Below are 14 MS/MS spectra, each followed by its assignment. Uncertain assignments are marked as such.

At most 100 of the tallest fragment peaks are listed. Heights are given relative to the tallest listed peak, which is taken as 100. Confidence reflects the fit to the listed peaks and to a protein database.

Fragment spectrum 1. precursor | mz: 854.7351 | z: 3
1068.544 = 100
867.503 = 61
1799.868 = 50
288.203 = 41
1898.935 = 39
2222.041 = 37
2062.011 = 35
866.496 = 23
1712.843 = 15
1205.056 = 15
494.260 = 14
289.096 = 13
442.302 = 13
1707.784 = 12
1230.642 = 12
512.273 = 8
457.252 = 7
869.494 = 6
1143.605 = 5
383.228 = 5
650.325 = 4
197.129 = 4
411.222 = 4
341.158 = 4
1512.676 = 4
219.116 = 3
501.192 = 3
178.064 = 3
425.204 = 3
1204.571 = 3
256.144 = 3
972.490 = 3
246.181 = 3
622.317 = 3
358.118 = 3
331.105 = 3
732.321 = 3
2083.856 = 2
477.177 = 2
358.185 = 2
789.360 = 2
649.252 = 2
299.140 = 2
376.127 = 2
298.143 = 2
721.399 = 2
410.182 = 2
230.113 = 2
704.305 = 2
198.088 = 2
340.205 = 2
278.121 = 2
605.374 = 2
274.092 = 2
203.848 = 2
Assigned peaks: 288.203 [y(2) +LR], 789.360 [y(6)], 650.325 [y(10)(2+)], 1712.843 [y(15)], 1799.868 [y(16) +S], 1898.935 [y(17) +V], 2062.011 [y(18) +Y], 2222.041 [y(19) +C(+57.02)], 1204.571 [y(20)(2+) +W], 341.158 [b(3) +GPW], 501.192 [b(4) +C(+57.02)]
Call: GPWC(+57.02)YVSGEAGVPEKRPC(+57.02)EDLR (90%)
Modified residues: carbamidomethylation on C4 and carbamidomethylation on C18
Mass error: +1.7 ppm
Observed mass: 2561.183 Da

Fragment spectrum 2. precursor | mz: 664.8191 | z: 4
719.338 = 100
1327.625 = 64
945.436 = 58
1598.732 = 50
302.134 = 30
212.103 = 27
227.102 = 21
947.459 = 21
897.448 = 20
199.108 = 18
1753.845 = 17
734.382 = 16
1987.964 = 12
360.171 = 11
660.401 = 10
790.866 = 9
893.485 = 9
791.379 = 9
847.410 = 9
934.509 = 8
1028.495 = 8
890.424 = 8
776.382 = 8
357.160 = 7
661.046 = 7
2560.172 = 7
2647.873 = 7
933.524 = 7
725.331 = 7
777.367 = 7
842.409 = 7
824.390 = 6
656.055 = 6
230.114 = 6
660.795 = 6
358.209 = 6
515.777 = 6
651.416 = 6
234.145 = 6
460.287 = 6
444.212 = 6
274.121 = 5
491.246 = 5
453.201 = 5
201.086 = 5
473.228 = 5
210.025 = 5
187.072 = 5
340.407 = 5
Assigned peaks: 234.145 [y(2) +SK], 491.246 [y(4) +QE], 719.338 [y(6) +PM], 360.171 [y(6)(2+)], 945.436 [y(8) +PE], 473.228 [y(8)(2+)], 1753.845 [y(16)], 776.382 [y(22)(3+)], 201.086 [b(2) +EA], 1598.732 [b(16)], 357.160 [b(7)-H2O(2+)], 790.866 [b(16)-H2O(2+)], 847.410 [b(17)-H2O(2+)], 302.134 [a(3)], 187.072 [int(GE)], 199.108 [int(PE-CO)], 227.102 [int(PE)]
Call: EAEKSGEATDGARPQALPEPMQESK (90%)
Modified residues: none
Mass error: +1.0 ppm
Observed mass: 2655.247 Da

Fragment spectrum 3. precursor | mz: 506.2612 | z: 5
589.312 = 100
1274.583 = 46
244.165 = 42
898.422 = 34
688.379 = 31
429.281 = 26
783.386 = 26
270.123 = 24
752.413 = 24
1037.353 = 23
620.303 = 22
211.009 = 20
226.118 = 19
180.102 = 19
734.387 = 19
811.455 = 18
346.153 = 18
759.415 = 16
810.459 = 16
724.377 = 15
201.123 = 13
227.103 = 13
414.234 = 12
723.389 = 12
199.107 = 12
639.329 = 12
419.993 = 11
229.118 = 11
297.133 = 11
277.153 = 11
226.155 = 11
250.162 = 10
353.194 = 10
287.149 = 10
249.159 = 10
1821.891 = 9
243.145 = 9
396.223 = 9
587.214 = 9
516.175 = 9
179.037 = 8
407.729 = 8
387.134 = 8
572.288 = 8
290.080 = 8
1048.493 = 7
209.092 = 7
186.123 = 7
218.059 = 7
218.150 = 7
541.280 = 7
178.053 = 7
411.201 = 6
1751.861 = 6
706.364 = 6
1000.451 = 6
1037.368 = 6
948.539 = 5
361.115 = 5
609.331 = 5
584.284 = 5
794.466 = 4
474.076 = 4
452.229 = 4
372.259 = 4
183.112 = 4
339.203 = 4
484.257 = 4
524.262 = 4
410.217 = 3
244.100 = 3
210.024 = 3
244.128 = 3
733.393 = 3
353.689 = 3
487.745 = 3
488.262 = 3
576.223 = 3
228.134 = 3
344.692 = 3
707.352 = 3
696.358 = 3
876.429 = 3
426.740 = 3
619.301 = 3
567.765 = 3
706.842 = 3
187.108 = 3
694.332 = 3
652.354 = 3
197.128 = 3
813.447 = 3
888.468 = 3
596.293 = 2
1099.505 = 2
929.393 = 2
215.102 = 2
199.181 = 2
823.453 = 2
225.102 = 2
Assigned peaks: 244.165 [y(2) +PK], 372.259 [y(3) +K], 429.281 [y(4) +G], 589.312 [y(5) +C(+57.02)], 688.379 [y(6) +V], 344.692 [y(6)(2+)], 759.415 [y(7) +A], 888.468 [y(8) +E], 1048.493 [y(9) +C(+57.02)], 1274.583 [y(11) +PE], 694.332 [y(12)(2+) +L], 596.293 [y(16)(3+)], 226.155 [y(2)-H2O], 572.288 [y(5)-NH3], 297.133 [b(2)-H2O], 410.217 [b(3)-H2O], 411.201 [b(3)-NH3], 524.262 [b(4)-H2O], 652.354 [b(5)-H2O], 723.389 [b(6)-H2O], 724.377 [b(6)-NH3], 823.453 [b(7)-NH3], 876.429 [b(15)-NH3(2+)], 1821.891 [b(16)-H2O], 287.149 [a(2)], 228.134 [int(AVG)], 346.153 [int(C(+57.02)GK)], 361.115 [int(C(+57.02)EA)], 387.134 [int(PEC(+57.02))], 414.234 [int(GDKL)], 516.175 [int(PEC(+57.02)E)], 587.214 [int(PEC(+57.02)EA)]
Call: QWINKAVGDKLPEC(+57.02)EAVC(+57.02)GKPK (99%)
Modified residues: carbamidomethylation on C14 and carbamidomethylation on C18
Mass error: -1.1 ppm
Observed mass: 2526.270 Da

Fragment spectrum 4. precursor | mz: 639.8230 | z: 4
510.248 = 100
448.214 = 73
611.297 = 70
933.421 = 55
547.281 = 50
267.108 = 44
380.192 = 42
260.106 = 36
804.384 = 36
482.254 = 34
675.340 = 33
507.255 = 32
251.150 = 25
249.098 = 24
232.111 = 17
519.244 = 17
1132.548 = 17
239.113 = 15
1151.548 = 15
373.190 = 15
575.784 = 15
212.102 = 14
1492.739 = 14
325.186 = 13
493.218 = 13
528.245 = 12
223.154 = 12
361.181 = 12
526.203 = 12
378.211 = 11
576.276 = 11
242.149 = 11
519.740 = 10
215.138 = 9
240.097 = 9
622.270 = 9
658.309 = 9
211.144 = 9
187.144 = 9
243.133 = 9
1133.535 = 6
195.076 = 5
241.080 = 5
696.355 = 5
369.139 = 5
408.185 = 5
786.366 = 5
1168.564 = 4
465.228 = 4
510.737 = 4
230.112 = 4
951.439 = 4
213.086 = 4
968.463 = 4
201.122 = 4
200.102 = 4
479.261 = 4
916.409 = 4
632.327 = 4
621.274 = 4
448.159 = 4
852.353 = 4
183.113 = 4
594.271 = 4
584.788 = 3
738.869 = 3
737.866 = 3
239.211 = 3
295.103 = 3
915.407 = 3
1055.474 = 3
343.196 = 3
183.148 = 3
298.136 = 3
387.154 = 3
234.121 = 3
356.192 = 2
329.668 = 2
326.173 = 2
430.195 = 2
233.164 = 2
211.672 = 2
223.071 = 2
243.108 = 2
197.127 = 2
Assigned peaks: 361.181 [y(3) +GER], 448.214 [y(4) +S], 547.281 [y(5) +V], 675.340 [y(6) +Q], 804.384 [y(7) +E], 933.421 [y(8) +E], 200.102 [b(2) +QA], 968.463 [b(8)], 1055.474 [b(9) +S], 528.245 [b(9)(2+)], 1168.564 [b(10) +I], 584.788 [b(10)(2+)], 658.309 [y(6)-NH3], 786.366 [y(7)-H2O], 915.407 [y(8)-H2O], 916.409 [y(8)-NH3], 951.439 [b(8)-NH3], 519.244 [b(9)-H2O(2+)], 519.740 [b(9)-NH3(2+)], 1151.548 [b(10)-NH3], 575.784 [b(10)-H2O(2+)], 576.276 [b(10)-NH3(2+)], 632.327 [b(11)-H2O(2+)], 696.355 [b(12)-H2O(2+)], 1492.739 [b(13)-H2O], 325.186 [int(LQT-H2O)], 343.196 [int(LQT)]
Call: QALNEHFQSILQTLEEQVSGER (90%)
Modified residues: none
Mass error: +0.5 ppm
Observed mass: 2555.263 Da

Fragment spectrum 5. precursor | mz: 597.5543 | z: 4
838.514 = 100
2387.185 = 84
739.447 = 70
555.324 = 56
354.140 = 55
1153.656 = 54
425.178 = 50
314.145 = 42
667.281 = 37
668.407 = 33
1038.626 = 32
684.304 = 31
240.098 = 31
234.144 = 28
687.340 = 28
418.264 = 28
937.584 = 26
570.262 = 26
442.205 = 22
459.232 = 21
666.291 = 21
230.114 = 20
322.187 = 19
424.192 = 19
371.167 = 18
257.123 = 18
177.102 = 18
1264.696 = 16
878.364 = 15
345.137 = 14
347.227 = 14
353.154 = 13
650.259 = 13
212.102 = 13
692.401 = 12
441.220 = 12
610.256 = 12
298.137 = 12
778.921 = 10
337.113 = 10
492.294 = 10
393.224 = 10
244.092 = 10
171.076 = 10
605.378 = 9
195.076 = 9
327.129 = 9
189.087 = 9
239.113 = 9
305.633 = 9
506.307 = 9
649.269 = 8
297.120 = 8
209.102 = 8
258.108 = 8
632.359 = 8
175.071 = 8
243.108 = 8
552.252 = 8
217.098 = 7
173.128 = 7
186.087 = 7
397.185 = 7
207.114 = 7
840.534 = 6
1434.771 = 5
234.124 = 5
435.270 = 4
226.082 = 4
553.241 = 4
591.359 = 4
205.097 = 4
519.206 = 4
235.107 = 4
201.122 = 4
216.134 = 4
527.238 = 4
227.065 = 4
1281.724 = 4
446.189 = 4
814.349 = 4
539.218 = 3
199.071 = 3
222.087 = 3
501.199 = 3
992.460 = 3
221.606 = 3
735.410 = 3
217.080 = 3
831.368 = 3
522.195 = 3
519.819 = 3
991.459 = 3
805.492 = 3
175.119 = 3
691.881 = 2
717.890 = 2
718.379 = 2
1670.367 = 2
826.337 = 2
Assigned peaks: 234.144 [y(2) +SK], 347.227 [y(3) +L], 418.264 [y(4) +A], 555.324 [y(5) +H], 668.407 [y(6) +L], 739.447 [y(7) +A], 838.514 [y(8) +V], 937.584 [y(9) +V], 1038.626 [y(10) +T], 519.819 [y(10)(2+)], 1153.656 [y(11) +D], 1281.724 [y(12) +Q], 691.881 [y(13)(2+) +T], 735.410 [y(14)(2+) +S], 778.921 [y(15)(2+) +S], 257.123 [b(2) +QQ], 371.167 [b(3) +N], 442.205 [b(4) +A], 570.262 [b(5) +Q], 684.304 [b(7) +GG], 831.368 [b(8) +F], 216.134 [y(2)-H2O], 201.122 [y(4)-NH3(2+)], 1264.696 [y(12)-NH3], 632.359 [y(12)-H2O(2+)], 239.113 [b(2)-H2O], 240.098 [b(2)-NH3], 353.154 [b(3)-H2O], 354.140 [b(3)-NH3], 424.192 [b(4)-H2O], 425.178 [b(4)-NH3], 552.252 [b(5)-H2O], 553.241 [b(5)-NH3], 610.256 [b(6)-NH3], 666.291 [b(7)-H2O], 667.281 [b(7)-NH3], 814.349 [b(8)-NH3], 2387.185 [precursor], 171.076 [int(ST-H2O)], 175.071 [int(SS)], 177.102 [int(GF-CO)], 186.087 [int(NA)], 189.087 [int(ST)], 199.071 [int(DT-H2O)], 205.097 [int(GF)], 207.114 [int(FS-CO)], 209.102 [int(HA)], 212.102 [int(TQ-H2O)], 217.080 [int(DT)], 217.098 [int(FS-H2O)], 230.114 [int(TQ)], 235.107 [int(FS)], 243.108 [int(QN)], 244.092 [int(QD)], 314.145 [int(QNA)], 322.187 [int(ALH)], 327.129 [int(TQD-H2O)], 345.137 [int(TQD)], 393.224 [int(ALHA)], 435.270 [int(LHAL)], 446.189 [int(TQDT)]
Call: QQNAQGGFSSTQDTVVALHALSK (99%)
Modified residues: none
Mass error: +0.2 ppm
Observed mass: 2386.188 Da

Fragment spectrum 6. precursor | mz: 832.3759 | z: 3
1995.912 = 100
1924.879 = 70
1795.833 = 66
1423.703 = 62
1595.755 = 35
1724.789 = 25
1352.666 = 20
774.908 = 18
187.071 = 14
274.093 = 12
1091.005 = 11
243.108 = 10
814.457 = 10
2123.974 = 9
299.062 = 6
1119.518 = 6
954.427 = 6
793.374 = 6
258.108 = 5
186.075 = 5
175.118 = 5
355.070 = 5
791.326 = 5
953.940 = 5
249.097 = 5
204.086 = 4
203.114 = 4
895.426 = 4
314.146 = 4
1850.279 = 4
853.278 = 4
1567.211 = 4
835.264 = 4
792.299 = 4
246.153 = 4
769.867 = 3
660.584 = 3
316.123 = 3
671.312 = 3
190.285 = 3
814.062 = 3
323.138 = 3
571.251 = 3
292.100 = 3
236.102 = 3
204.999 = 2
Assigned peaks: 175.118 [y(1) +R], 246.153 [y(2) +A], 1352.666 [y(14)], 1423.703 [y(15) +A], 769.867 [y(16)(2+) +D], 1595.755 [y(17) +G], 1724.789 [y(18) +E], 1795.833 [y(19) +A], 1924.879 [y(20) +E], 1995.912 [y(21) +A], 2123.974 [y(22) +Q], 1091.005 [y(23)(2+) +G], 1119.518 [y(24)(2+) +G], 187.071 [b(2) +GE], 258.108 [b(3) +A], 571.251 [b(7)], 671.312 [y(7)-NH3], 953.940 [y(20)-H2O(2+)], 954.427 [y(20)-NH3(2+)], 243.108 [int(GGQ)], 314.146 [int(AGGQ)]
Call: GEAGGQAEAEGDAPGPRGEAGGQAEAR (99%)
Modified residues: none
Mass error: -0.4 ppm
Observed mass: 2494.106 Da

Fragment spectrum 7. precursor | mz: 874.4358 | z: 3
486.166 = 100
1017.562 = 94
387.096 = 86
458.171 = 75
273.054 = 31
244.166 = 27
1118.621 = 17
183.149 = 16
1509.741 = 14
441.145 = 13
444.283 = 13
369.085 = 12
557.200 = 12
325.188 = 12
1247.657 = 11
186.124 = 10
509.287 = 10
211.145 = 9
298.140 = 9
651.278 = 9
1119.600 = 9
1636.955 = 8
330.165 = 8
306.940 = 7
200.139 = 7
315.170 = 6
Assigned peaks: 244.166 [y(2) +PK], 444.283 [y(4) +SL], 1017.562 [y(9)], 509.287 [y(9)(2+)], 1118.621 [y(10) +T], 1247.657 [y(11) +E], 387.096 [b(3)-NH3], 486.166 [b(4)-NH3], 557.200 [b(5)-NH3], 183.149 [int(PI-CO)], 211.145 [int(PI)], 298.140 [int(PEA)], 325.188 [int(PIN)], 330.165 [int(TLD)]
Call: C(+57.02)ENVATLDPINFETPEAYISLPK (60%)
Observed mass: 2620.286 Da

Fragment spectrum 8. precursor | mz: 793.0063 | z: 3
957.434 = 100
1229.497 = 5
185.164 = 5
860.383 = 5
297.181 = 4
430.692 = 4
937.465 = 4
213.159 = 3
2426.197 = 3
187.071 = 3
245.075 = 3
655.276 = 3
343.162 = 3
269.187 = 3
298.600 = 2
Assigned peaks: 860.383 [y(6)], 430.692 [y(6)(2+)], 957.434 [y(7) +P], 187.071 [b(2) +GE], 245.075 [int(DE)]
Call: GEQC(+57.02)VDIDEC(+57.02)TIPPYC(+57.02)HQR (60%)
Observed mass: 2375.997 Da

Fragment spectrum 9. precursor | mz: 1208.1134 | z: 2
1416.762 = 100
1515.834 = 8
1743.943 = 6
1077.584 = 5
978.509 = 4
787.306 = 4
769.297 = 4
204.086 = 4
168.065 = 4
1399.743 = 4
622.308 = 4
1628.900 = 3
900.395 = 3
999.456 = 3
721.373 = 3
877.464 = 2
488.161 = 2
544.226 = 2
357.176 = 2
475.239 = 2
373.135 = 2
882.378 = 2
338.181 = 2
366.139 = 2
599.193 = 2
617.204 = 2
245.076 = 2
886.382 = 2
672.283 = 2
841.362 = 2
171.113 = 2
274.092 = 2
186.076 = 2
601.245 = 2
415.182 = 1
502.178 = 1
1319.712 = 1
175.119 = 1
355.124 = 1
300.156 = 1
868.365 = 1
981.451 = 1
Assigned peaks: 175.119 [y(1) +R], 338.181 [y(2) +Y], 475.239 [y(3) +H], 622.308 [y(4) +F], 721.373 [y(5) +V], 877.464 [y(7) +GV], 978.509 [y(8) +T], 1077.584 [y(9) +V], 1319.712 [y(11) +LE], 1416.762 [y(12) +P], 1515.834 [y(13) +V], 1628.900 [y(14) +L], 1743.943 [y(15) +D], 171.113 [b(2) +GI], 300.156 [b(3) +E], 415.182 [b(4) +D], 544.226 [b(5) +E], 672.283 [b(6) +Q], 787.306 [b(7) +D], 900.395 [b(8) +L], 999.456 [b(9) +V], 1399.743 [y(12)-NH3], 769.297 [b(7)-H2O], 882.378 [b(8)-H2O], 981.451 [b(9)-H2O], 245.076 [int(ED)], 355.124 [int(DEQ-H2O)], 357.176 [int(QDL)], 373.135 [int(DEQ)], 488.161 [int(DEQD)], 502.178 [int(EDEQ)]
Call: GIEDEQDLVPLEVTGVVFHYR (99%)
Modified residues: none
Mass error: +0.2 ppm
Observed mass: 2414.212 Da

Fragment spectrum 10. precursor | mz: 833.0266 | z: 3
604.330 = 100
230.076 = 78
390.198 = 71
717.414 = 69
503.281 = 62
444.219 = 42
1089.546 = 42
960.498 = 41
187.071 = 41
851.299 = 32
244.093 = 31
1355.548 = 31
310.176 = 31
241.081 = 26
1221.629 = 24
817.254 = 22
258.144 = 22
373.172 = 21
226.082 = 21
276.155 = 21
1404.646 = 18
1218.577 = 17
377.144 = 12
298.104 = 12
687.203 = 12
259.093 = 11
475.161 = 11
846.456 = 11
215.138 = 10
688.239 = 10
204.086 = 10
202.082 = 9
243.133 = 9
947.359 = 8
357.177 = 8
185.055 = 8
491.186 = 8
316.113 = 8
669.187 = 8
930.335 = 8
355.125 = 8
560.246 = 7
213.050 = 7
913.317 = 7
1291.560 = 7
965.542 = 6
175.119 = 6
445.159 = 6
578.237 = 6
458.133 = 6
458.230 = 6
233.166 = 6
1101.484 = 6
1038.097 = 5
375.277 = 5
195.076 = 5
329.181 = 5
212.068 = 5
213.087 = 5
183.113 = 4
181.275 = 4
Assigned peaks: 276.155 [y(2) +EK], 390.198 [y(3) +N], 503.281 [y(4) +L], 604.330 [y(5) +T], 717.414 [y(6) +L], 846.456 [y(7) +E], 960.498 [y(8) +N], 1089.546 [y(9) +E], 1218.577 [y(10) +E], 1404.646 [y(12) +GE], 230.076 [b(2) +DN], 475.161 [b(4) +MN], 851.299 [b(7) +DNF], 258.144 [y(2)-H2O], 373.172 [y(3)-NH3], 212.068 [b(2)-H2O], 213.050 [b(2)-NH3], 458.133 [b(4)-NH3], 687.203 [b(6)-NH3], 947.359 [b(8)-NH3], 202.082 [a(2)], 187.071 [int(EG)], 215.138 [int(LT)], 226.082 [int(EN-H2O)], 241.081 [int(EE-H2O)], 243.133 [int(LE)], 244.093 [int(EN)], 259.093 [int(EE)], 298.104 [int(EGE-H2O)], 316.113 [int(EGE)], 329.181 [int(TLN)], 357.177 [int(NEL)], 377.144 [int(DNF)], 445.159 [int(EGEE)], 491.186 [int(NDNF)]
Call: DNMNDNFLEGEEENELTLNEK (99%)
Modified residues: none
Mass error: -0.7 ppm
Observed mass: 2496.058 Da

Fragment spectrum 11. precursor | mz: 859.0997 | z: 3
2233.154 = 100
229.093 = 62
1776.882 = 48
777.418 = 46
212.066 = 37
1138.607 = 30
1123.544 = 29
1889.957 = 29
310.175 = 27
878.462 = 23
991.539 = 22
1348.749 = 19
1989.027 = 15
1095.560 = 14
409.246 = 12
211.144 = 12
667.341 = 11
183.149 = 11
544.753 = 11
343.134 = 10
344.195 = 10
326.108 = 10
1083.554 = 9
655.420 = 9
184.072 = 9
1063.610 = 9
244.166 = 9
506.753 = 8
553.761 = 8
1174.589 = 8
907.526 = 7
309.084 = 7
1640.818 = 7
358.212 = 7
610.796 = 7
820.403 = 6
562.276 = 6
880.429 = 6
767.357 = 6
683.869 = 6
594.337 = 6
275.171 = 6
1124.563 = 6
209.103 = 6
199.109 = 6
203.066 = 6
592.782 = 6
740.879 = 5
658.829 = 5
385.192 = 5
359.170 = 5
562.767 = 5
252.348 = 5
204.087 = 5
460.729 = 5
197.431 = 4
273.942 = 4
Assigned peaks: 310.175 [y(2) +YK], 409.246 [y(3) +V], 907.526 [y(8)], 683.869 [y(12)(2+)], 820.403 [y(15)(2+) +ASD], 1776.882 [y(16) +H], 1889.957 [y(17) +I], 1989.027 [y(18) +V], 2233.154 [y(20) +PF], 229.093 [b(2) +NN], 343.134 [b(3) +N], 880.429 [y(16)-NH3(2+)], 212.066 [b(2)-NH3], 326.108 [b(3)-NH3], 1124.563 [b(21)-H2O(2+)], 203.066 [int(SD)], 209.103 [int(HA)], 344.195 [int(PFV)], 359.170 [int(NPF)], 594.337 [int(PFVIH)]
Call: NNNPFVIHASDSDKEANSLLVYK (90%)
Modified residues: none
Mass error: +2.3 ppm
Observed mass: 2574.277 Da

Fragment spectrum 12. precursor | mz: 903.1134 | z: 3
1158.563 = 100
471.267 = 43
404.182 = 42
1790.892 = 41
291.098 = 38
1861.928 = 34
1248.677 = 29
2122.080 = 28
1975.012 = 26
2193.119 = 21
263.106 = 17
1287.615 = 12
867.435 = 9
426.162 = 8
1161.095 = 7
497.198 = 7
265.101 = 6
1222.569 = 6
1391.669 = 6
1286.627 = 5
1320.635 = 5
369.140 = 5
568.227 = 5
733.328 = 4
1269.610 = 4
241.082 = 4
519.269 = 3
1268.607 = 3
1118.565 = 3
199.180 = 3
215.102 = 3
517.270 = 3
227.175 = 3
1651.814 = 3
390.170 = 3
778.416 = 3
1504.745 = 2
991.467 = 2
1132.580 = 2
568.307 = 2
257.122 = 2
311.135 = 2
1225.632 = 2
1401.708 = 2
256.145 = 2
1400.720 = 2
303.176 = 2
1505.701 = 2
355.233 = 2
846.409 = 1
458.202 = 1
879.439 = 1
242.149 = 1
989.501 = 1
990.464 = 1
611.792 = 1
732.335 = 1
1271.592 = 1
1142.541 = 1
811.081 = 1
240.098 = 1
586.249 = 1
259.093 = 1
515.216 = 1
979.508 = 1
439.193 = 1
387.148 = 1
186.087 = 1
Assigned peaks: 303.176 [y(3) +AGR], 471.267 [y(5) +PA], 568.307 [y(12)(2+)], 1248.677 [y(13) +L], 867.435 [y(17)(2+)], 1790.892 [y(18) +G], 1861.928 [y(19) +A], 1975.012 [y(20) +L], 2122.080 [y(21) +F], 2193.119 [y(22) +A], 1132.580 [y(23)(2+) +A], 1161.095 [y(24)(2+) +G], 259.093 [b(2) +EE], 387.148 [b(3) +Q], 515.216 [b(5) +GA], 586.249 [b(6) +A], 733.328 [b(7) +F], 846.409 [b(8) +L], 1158.563 [b(12)], 879.439 [y(9)-NH3], 1118.565 [y(12)-NH3], 979.508 [y(20)-NH3(2+)], 241.082 [b(2)-H2O], 369.140 [b(3)-H2O], 426.162 [b(4)-H2O], 497.198 [b(5)-H2O], 568.227 [b(6)-H2O], 186.087 [int(QG)], 242.149 [int(LAG)], 257.122 [int(QGA)]
Call: EEQGAAFLAGPSWDLPAAPGRDPAAGR (99%)
Modified residues: none
Mass error: +1.2 ppm
Observed mass: 2706.318 Da

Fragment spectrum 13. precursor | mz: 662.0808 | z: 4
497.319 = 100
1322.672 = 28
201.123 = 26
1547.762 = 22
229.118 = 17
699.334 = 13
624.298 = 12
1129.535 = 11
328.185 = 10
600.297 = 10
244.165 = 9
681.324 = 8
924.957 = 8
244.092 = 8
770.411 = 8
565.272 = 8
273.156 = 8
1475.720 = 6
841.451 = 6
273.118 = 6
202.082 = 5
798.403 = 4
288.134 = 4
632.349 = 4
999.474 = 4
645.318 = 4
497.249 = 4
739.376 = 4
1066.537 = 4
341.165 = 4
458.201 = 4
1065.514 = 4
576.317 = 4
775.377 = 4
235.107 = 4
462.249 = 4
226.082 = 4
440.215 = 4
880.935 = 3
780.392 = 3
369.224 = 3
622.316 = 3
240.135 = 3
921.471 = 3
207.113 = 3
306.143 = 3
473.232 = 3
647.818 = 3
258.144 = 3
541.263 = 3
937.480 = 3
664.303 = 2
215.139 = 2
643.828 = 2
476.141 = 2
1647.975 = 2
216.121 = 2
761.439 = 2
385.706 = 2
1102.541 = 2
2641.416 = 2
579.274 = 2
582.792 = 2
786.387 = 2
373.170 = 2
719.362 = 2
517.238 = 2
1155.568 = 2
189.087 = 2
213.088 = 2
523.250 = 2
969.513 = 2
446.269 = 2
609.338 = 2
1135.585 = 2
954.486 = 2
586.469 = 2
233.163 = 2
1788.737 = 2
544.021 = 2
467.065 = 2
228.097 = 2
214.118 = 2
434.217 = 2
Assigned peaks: 244.165 [y(2) +PK], 497.319 [y(4) +PR], 770.411 [y(7) +TGD], 385.706 [y(7)(2+)], 841.451 [y(8) +A], 969.513 [y(9) +Q], 1129.535 [y(10) +C(+57.02)], 565.272 [y(10)(2+)], 1547.762 [y(14)], 880.935 [y(17)(2+) +GGV], 541.263 [b(5)], 699.334 [b(7) +TG], 798.403 [b(8) +V], 999.474 [b(11) +SGG], 523.250 [b(5)-H2O], 624.298 [b(6)-H2O], 681.324 [b(7)-H2O], 780.392 [b(8)-H2O], 202.082 [int(SGG)], 207.113 [int(SF-CO)], 213.088 [int(DP)], 214.118 [int(GGV)], 235.107 [int(SF)], 240.135 [int(TGV-H2O)], 244.092 [int(DQ)], 258.144 [int(TGV)], 288.134 [int(ASF-H2O)], 306.143 [int(ASF)], 440.215 [int(PVDQ)]
Call: TPVDQTGVSGGVASFIC(+57.02)QATGDPRPK (90%)
Modified residues: carbamidomethylation on C17
Mass error: +1.0 ppm
Observed mass: 2644.294 Da

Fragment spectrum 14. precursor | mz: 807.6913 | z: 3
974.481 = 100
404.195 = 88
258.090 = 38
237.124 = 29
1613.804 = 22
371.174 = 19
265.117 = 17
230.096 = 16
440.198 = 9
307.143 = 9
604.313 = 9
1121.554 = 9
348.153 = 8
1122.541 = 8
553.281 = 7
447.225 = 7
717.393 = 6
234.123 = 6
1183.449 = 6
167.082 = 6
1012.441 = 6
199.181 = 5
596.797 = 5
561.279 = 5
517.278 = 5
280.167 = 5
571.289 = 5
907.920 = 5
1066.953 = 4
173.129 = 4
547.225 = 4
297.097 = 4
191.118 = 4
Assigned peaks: 307.143 [y(2) +C(+57.02)K], 404.195 [y(3) +P], 517.278 [y(4) +I], 604.313 [y(5) +S], 717.393 [y(6) +L], 974.481 [y(8) +PC(+57.02)], 1121.554 [y(9) +F], 561.279 [y(9)(2+)], 265.117 [b(2) +TY], 348.153 [b(3)-H2O], 447.225 [b(4)-H2O], 1183.449 [b(10)-H2O], 237.124 [a(2)], 230.096 [int(PC(+57.02)-CO)], 258.090 [int(PC(+57.02))], 371.174 [int(PC(+57.02)L)], 571.289 [int(PC(+57.02)LSI)]
Call: TYTVGC(+57.02)EEC(+57.02)TVFPC(+57.02)LSIPC(+57.02)K (90%)
Modified residues: carbamidomethylation on C6, carbamidomethylation on C9, carbamidomethylation on C14 and carbamidomethylation on C19
Mass error: +0.0 ppm
Observed mass: 2420.052 Da

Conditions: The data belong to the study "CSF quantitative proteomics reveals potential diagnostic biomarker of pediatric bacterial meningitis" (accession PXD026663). Sample species: Homo sapiens. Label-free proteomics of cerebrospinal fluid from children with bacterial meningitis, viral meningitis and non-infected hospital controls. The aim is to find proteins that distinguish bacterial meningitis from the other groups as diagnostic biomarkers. CSF 50 ul, RapigestSF denaturation, DTT reduction, IAM alkylation, overnight trypsin digestion, desalting; nanoLC (EASY-nLC 1000) Q Exactive Plus, 120 min gradient, DDA HCD. Digestion: trypsin. Processing: isotope clusters collapsed and converted to charge 1; other peaks left as measured.